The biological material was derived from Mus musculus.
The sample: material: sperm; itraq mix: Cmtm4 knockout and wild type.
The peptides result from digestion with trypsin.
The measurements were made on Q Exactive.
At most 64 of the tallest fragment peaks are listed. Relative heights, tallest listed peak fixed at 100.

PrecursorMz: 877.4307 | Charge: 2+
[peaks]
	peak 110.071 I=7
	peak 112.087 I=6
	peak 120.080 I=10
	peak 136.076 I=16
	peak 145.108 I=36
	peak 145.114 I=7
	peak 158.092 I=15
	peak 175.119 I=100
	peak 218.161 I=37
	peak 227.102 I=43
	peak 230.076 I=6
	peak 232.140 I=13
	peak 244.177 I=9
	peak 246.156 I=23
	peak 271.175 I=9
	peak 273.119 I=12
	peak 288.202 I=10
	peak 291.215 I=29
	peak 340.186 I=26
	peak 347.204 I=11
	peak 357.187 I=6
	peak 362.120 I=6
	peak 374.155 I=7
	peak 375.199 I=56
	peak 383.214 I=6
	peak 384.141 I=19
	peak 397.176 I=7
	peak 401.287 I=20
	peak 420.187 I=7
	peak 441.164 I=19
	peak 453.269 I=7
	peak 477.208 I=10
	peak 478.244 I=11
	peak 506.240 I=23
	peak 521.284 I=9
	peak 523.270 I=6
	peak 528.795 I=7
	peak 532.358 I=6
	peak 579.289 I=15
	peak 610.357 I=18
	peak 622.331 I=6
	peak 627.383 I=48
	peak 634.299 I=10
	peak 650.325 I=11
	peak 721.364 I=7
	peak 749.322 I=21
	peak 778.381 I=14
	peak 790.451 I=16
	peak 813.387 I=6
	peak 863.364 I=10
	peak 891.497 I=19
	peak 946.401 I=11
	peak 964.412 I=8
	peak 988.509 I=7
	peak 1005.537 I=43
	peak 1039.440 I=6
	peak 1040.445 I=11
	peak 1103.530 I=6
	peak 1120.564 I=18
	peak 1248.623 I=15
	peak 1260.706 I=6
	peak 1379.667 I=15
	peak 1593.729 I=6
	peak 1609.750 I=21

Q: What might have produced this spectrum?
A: (+144.10)-TEMQDNTYPEILR
Confidence in the match: firm, 99%

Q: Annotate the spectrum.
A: y1 175.119, b2 375.199, y5 627.383, PE internal 227.102, y8 1005.537, a1 218.161, cleaved tag 145.108, PEI internal 340.186, b3 506.240, b1 246.156, b5 749.322, y3 401.287, y7 891.497, y9 1120.564, y5-17 610.357, immonium Y 136.076, y6 790.451, y11 1379.667, y10 1248.623, y1-17 158.092, b7-18 946.401, a3 478.244, a2 347.204, y2 288.202, b4 634.299, b6 863.364, y2-17 271.175, b7 964.412, PEIL internal 453.269, y8-17 988.509, immonium R-17 112.087, DN internal 230.076, y9-17 1103.530, b2-18 357.187